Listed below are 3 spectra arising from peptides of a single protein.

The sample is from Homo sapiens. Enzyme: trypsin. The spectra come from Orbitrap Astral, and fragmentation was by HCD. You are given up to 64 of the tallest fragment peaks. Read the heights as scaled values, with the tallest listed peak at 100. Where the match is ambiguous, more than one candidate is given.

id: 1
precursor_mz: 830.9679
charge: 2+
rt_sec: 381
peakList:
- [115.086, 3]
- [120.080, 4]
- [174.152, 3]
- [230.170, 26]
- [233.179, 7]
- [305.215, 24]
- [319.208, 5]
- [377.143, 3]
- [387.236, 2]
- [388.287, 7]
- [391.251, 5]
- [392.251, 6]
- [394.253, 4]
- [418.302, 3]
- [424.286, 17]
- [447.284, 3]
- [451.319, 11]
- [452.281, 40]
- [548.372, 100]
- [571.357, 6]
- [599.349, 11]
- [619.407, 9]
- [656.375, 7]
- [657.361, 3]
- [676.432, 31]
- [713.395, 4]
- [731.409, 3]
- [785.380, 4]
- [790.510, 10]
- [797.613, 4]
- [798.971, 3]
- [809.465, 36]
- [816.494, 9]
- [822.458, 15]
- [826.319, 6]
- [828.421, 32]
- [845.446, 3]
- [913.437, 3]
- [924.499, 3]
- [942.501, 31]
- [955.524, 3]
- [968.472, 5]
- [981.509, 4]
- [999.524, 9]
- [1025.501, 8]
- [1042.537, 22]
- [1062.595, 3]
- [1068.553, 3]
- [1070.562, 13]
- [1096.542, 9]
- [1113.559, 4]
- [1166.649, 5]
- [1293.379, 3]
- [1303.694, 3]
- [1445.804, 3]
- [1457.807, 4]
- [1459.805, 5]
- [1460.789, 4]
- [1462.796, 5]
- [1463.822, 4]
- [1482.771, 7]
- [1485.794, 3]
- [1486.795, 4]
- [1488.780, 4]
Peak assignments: 451.319 [y1], 548.372 [y2], 619.407 [y3], 676.432 [y4], 1062.595 [y8], 452.281 [b1], 599.349 [b2], 656.375 [b3], 713.395 [b4], 828.421 [b5], 1042.537 [b7], 1113.559 [b8], 816.494 [y5-NH3], 968.472 [b6-NH3], 1025.501 [b7-NH3], 1096.542 [b8-NH3], 424.286 [a1], 571.357 [a2], 822.458 [precursor-NH3 2+], 377.143 [int. FGGD], 120.080 [immonium F], 305.215 [tag ion]
Candidate: [+304.2071]-FFGGDR[+0.9840]GAPK[+304.2071]
Est. probability: 0.90
Next best: none found

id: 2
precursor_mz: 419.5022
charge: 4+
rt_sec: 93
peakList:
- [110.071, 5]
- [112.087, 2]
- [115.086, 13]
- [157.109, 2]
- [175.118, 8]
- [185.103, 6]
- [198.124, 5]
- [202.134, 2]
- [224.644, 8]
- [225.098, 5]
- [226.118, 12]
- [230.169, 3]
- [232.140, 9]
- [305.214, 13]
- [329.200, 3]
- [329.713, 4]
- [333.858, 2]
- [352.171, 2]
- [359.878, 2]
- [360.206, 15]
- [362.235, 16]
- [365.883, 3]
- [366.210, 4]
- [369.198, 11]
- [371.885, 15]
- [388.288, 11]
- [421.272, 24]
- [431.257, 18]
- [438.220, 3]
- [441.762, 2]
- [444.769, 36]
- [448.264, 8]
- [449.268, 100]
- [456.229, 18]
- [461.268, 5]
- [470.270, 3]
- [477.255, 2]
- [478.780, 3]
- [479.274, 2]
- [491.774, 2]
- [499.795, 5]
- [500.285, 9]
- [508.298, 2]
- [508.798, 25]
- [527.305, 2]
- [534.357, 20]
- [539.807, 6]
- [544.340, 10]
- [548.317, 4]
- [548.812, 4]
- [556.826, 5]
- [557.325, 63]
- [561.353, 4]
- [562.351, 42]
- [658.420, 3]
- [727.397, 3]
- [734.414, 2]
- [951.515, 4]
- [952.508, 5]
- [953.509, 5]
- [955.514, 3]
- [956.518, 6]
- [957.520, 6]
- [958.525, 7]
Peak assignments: 175.118 [y1], 232.140 [y2], 369.198 [y3], 185.103 [y3 2+], 456.229 [y4], 444.769 [y5 2+], 508.798 [y6 2+], 557.325 [y7 2+], 371.885 [y7 3+], 362.235 [b1], 449.268 [b2], 562.351 [b3], 157.109 [y1-H2O], 352.171 [y3-NH3], 438.220 [y4-H2O], 499.795 [y6-H2O 2+], 500.285 [y6-NH3 2+], 548.317 [y7-H2O 2+], 548.812 [y7-NH3 2+], 431.257 [b2-H2O], 544.340 [b3-H2O], 421.272 [a2], 534.357 [a3], 198.124 [int. PQ-CO], 225.098 [int. SH], 226.118 [int. PQ], 658.420 [int. PQK[+304.2071]], 110.071 [immonium H], 112.087 [immonium R-NH3], 305.214 [tag ion]
Candidate: [+304.2071]-GSLPQK[+304.2071]SHGR
Est. probability: 0.99
Next best: none found

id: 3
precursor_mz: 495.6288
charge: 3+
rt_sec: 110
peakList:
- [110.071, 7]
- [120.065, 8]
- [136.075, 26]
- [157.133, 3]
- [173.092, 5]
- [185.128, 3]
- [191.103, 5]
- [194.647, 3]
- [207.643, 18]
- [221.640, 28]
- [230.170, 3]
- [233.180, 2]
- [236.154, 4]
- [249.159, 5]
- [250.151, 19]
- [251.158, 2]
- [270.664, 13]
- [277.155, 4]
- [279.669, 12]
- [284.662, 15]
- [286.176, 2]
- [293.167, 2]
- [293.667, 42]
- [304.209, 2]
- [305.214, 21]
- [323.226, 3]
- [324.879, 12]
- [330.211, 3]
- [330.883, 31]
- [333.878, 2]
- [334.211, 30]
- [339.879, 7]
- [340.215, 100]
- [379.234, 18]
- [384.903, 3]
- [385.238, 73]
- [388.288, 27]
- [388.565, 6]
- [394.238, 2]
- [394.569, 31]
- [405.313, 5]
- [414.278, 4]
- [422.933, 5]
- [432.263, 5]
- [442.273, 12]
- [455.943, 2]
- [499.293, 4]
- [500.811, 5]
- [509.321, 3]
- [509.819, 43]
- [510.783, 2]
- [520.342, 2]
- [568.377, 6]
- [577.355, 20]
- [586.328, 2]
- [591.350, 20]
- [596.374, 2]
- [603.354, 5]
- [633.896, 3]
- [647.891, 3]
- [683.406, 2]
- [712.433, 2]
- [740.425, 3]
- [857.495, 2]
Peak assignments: 120.065 [y1], 191.103 [y2], 442.273 [b1], 221.640 [b1 2+], 499.293 [b2], 250.151 [b2 2+], 586.328 [b3], 293.667 [b3 2+], 509.819 [b4 2+], 591.350 [b5 2+], 647.891 [b6 2+], 683.406 [b7 2+], 173.092 [y2-H2O], 286.176 [y3-H2O], 284.662 [b3-H2O 2+], 500.811 [b4-H2O 2+], 414.278 [a1], 740.425 [int. GSK[+304.2071]Y], 110.071 [immonium H], 136.075 [immonium Y], 305.214 [tag ion]
Candidate: [+304.2071]-HGSK[+304.2071]YLAT
Est. probability: 0.99
Next best: none found

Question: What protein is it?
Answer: Myelin basic protein (MBP, P02686).

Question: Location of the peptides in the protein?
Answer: HGSKYLAT (144-151), FFGGDRGAPK (178-187), GSLPQKSHGR (204-213).

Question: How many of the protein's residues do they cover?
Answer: They account for 28 of the protein's 304 residues (9%).